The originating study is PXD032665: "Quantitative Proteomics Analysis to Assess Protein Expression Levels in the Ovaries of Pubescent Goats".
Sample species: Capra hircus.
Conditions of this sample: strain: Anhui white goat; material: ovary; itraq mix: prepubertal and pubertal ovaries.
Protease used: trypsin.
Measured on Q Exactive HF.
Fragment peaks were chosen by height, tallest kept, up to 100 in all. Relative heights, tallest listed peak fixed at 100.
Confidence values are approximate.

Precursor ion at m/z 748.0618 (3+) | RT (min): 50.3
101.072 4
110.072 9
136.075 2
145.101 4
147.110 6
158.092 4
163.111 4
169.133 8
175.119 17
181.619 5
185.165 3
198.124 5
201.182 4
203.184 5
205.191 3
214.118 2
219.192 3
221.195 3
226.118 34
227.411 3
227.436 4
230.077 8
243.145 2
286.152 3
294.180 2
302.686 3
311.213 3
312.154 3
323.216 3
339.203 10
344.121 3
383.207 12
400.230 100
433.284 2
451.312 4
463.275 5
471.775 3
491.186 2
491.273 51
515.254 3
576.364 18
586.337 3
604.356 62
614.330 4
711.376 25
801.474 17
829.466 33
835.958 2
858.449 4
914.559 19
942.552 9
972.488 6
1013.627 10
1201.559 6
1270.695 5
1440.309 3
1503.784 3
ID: [+304.2054]-E[+57.0215]LPQLVNDNFPVDPQR
Conf.: 90%
Other candidates: none
Modifications: an iTRAQ 8-plex tag on the N-terminus and carbamidomethylation on E1 | Chemical formula: C92[13C]7H156N27[15N]O31 | Calculated mass: 2241.1696 Da | Bond coverage: 12 of 15 | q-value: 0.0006 | Order taken from the database: P3-Q4, N7-D8, P14-Q15
Assignments: 175.119 y1, 400.230 y3, 515.254 y4, 614.330 y5, 711.376 y6, 858.449 y7, 972.488 y8, 1201.559 y10, 491.273 b1, 604.356 b2, 829.466 b4, 942.552 b5, 1270.695 b8, 158.092 y1-NH3, 286.152 y2-NH3, 383.207 y3-NH3, 463.275 a1, 576.364 a2, 801.474 a4, 914.559 a5, 198.124 PQ-CO internal, 214.118 VN internal, 226.118 PQ internal, 230.077 ND internal, 312.154 PVD internal, 339.203 LPQ internal, 344.121 NDN internal, 491.186 NDNF internal, 101.072 imm(Q)